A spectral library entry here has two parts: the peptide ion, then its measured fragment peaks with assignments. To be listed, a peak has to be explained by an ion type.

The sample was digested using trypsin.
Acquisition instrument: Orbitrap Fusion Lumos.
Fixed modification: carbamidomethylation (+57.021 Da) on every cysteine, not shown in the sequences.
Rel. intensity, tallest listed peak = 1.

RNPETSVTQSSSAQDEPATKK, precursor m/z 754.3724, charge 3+
> 101.071 : 0.11 "imm Q"
> 129.102 : 0.09 "y(1)-18"
> 230.113 : 0.18 "internal TQ"
> 270.145 : 0.23 "internal PAT"
> 398.237 : 0.09 "internal PATK"
> 497.247 : 0.10 "b(4)"
> 544.345 : 0.62 "y(5)"
> 598.293 : 0.13 "b(5)"
> 655.378 : 0.10 "y(6)-18"
> 667.312 : 0.32 "b(6)-18"
> 673.385 : 0.19 "y(6)"
> 685.324 : 0.61 "b(6)"
> 756.399 : 0.41 "a(7)"
> 766.382 : 0.15 "b(7)-18"
> 784.393 : 1.00 "b(7)"
> 788.412 : 0.34 "y(7)"
> 867.430 : 0.45 "b(8)-18"
> 868.416 : 0.12 "b(8)-17"
> 885.443 : 0.76 "b(8)"
> 899.446 : 0.18 "y(8)-17"
> 916.469 : 0.23 "y(8)"
> 987.506 : 0.32 "y(9)"
> 995.490 : 0.11 "b(9)-18"
> 1013.497 : 0.24 "b(9)"
> 1082.521 : 0.13 "b(10)-18"
> 1100.532 : 0.22 "b(10)"
> 1161.570 : 0.37 "y(11)"
> 1248.606 : 0.41 "y(12)"
Confidence in the match: very strong

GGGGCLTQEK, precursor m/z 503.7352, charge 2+
> 115.050 : 0.31 "b(2)"
> 129.102 : 0.15 "y(1)-18"
> 130.086 : 0.14 "y(1)-17"
> 133.043 : 0.25 "imm C(cam)"
> 147.113 : 0.29 "y(1)"
> 172.071 : 0.17 "b(3)"
> 201.098 : 0.13 "a(4)"
> 215.139 : 0.35 "internal LT"
> 229.093 : 0.12 "b(4)"
> 258.143 : 0.29 "y(2)-18"
> 275.081 : 0.26 "internal GGC"
> 276.155 : 0.35 "y(2)"
> 386.202 : 0.16 "y(3)-18"
> 387.186 : 0.28 "y(3)-17"
> 389.690 : 0.16 "y(6)^2"
> 404.213 : 0.22 "y(3)"
> 618.346 : 1.00 "y(5)"
> 778.373 : 0.43 "y(6)"
> 835.395 : 0.32 "y(7)"
> 892.419 : 0.20 "y(8)"
Confidence in the match: very strong

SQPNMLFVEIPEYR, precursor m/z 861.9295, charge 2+
> 175.119 : 0.08 "y(1)"
> 184.108 : 0.06 "internal PN-28"
> 212.103 : 0.50 "internal PN"
> 216.098 : 0.17 "b(2)"
> 338.182 : 0.27 "y(2)"
> 343.143 : 0.49 "internal PNM"
> 376.186 : 0.03 "internal FVE"
> 456.226 : 0.14 "internal PNML"
> 547.250 : 0.17 "y(4)-17"
> 564.276 : 0.42 "y(4)"
> 603.293 : 0.09 "internal PNMLF"
> 677.361 : 0.33 "y(5)"
> 702.358 : 0.04 "internal PNMLFV"
> 788.392 : 0.04 "y(6)-18"
> 806.403 : 0.39 "y(6)"
> 905.471 : 0.52 "y(7)"
> 1052.538 : 1.00 "y(8)"
> 1165.623 : 0.48 "y(9)"
> 1296.662 : 0.22 "y(10)"
> 1410.699 : 0.12 "y(11)"
> 1490.727 : 0.03 "y(12)-17"
> 1507.758 : 0.44 "y(12)"
Confidence in the match: very strong

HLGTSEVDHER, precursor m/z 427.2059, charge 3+
> 110.071 : 1.00 "imm H"
> 158.092 : 0.05 "y(1)-17"
> 175.119 : 0.20 "y(1)"
> 223.155 : 0.03 "a(2)"
> 251.149 : 0.03 "b(2)"
> 441.222 : 0.05 "y(3)"
> 556.246 : 0.03 "y(4)"
Confidence in the match: very strong

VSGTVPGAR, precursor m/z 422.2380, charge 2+
> 158.092 : 0.03 "y(1)-17"
> 159.113 : 0.34 "a(2)"
> 169.097 : 0.03 "b(2)-18"
> 175.119 : 0.17 "y(1)"
> 187.108 : 0.19 "b(2)"
> 200.618 : 0.04 "y(4)^2"
> 226.119 : 0.10 "b(3)-18"
> 228.098 : 0.10 "internal SGT-18"
> 246.107 : 0.06 "internal SGT"
> 327.166 : 0.20 "b(4)-18"
> 345.177 : 0.06 "b(4)"
> 383.203 : 0.27 "y(4)-17"
> 400.229 : 0.90 "y(4)"
> 499.297 : 0.15 "y(5)"
> 600.346 : 0.11 "y(6)"
> 639.354 : 0.05 "y(7)-18"
> 657.366 : 0.84 "y(7)"
> 726.384 : 0.21 "y(8)-18"
> 744.398 : 1.00 "y(8)"
Confidence in the match: very strong

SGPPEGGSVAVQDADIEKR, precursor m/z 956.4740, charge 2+
> 175.119 : 0.16 "y(1)"
> 242.113 : 0.07 "b(3)"
> 303.213 : 0.15 "y(2)"
> 324.156 : 0.10 "internal PPE"
> 381.178 : 0.04 "internal GPPE"
> 432.254 : 0.06 "y(3)"
> 468.208 : 0.04 "b(5)"
> 545.339 : 0.26 "y(4)"
> 564.242 : 0.05 "b(7)-18"
> 731.405 : 0.23 "y(6)"
> 828.416 : 0.04 "y(7)-18"
> 846.426 : 0.05 "y(7)"
> 875.438 : 0.05 "y(17)-18^2"
> 974.486 : 0.22 "y(8)"
> 1073.561 : 0.26 "y(9)"
> 1144.593 : 0.41 "y(10)"
> 1243.663 : 0.11 "y(11)"
> 1330.700 : 0.16 "y(12)"
> 1387.714 : 0.11 "y(13)"
> 1444.735 : 0.27 "y(14)"
> 1555.763 : 0.04 "y(15)-18"
> 1670.827 : 0.14 "y(16)"
> 1767.880 : 1.00 "y(17)"
Confidence in the match: very strong